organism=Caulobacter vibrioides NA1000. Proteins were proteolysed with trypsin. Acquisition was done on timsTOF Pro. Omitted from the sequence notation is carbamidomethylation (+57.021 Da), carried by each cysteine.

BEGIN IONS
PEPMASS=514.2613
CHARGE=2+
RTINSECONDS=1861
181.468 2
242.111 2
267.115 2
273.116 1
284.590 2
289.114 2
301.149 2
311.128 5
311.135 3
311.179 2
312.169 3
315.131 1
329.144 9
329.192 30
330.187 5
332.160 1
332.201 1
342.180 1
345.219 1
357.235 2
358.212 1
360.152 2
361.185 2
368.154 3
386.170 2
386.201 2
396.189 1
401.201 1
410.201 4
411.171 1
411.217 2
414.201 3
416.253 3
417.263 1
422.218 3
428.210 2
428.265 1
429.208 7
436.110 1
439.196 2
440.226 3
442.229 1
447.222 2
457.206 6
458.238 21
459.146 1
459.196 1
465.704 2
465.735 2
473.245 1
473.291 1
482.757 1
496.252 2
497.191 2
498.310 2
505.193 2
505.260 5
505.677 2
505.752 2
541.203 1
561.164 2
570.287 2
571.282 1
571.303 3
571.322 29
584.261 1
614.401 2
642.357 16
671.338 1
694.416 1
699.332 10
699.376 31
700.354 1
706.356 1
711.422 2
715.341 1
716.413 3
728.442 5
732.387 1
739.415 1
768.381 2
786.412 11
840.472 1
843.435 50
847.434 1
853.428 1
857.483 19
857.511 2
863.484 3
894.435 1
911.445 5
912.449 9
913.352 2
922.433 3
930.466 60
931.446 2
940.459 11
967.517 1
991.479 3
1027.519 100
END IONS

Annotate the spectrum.
b3+ at 242.111; internal-SGSG at 289.114; a4+ at 301.149; b4-H2O+ at 311.135; y3-NH3+ at 312.169; b4+ at 329.144; y3+ at 329.192; b5-H2O+ at 368.154; b5+ at 386.170; y9++ at 422.218; a6+ at 429.208; b6-H2O+ at 439.196; y4-H2O+ at 440.226; b6+ at 457.206; y4+ at 458.238; y10++ at 465.735; p-H2O++ at 505.260; p-NH3++ at 505.752; b7+ at 570.287; y5+ at 571.322; y6+ at 642.357; a8+ at 671.338; b8+ at 699.332; y7+ at 699.376; y8+ at 786.412; y9+ at 843.435; y10-H2O+ at 912.449; y10+ at 930.466; p+ at 1027.519

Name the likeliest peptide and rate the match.
PSGSGAIEPGR [0.99]